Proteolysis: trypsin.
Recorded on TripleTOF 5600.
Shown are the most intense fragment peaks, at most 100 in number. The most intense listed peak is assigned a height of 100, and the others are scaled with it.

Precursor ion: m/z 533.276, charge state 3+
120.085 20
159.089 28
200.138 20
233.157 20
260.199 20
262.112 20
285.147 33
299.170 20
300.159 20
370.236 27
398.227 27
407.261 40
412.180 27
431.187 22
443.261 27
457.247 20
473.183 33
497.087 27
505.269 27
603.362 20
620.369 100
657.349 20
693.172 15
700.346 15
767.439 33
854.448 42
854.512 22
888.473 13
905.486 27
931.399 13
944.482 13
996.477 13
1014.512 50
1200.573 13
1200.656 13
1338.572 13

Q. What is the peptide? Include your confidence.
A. VANIWC(cam)SFNVFLK
Conf.: 0.99
Other possibilities: n/a

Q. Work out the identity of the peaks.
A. 159.089 (Imm-W), 260.199 (y2), 299.170 (int(ANI)), 407.261 (y3), 620.369 (y5), 657.349 (y10++), 767.439 (y6), 996.477 (y8-H2O), 1014.512 (y8), 1200.573 (y9)

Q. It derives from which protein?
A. Dolichyl pyrophosphate Man9GlcNAc2 alpha-1,3-glucosyltransferase (ALG6, Q9Y672), residues 275 to 287.

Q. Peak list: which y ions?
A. y2, y3, y5, y6, y8, y9 and y10.